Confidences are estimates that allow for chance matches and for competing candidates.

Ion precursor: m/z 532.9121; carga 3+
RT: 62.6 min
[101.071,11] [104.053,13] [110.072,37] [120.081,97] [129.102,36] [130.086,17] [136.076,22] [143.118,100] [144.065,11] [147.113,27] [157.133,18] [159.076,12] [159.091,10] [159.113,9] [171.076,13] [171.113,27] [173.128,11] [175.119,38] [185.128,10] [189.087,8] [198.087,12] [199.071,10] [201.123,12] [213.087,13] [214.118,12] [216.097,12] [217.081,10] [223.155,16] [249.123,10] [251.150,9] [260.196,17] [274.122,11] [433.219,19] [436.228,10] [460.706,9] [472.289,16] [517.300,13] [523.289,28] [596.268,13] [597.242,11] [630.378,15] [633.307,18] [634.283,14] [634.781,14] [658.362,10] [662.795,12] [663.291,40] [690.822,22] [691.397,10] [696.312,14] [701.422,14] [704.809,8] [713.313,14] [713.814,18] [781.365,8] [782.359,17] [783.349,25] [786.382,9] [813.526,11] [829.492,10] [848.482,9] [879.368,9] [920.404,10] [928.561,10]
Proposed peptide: none found
Observed mass: 1595.714 Da

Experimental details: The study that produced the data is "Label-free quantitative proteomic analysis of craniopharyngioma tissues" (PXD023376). Species: Homo sapiens. Sample details: material: tumor tissue; clinical group: adamantinomatous craniopharyngioma. Peptides were produced with trypsin as the protease. Run on Q Exactive Plus, fragmented with HCD.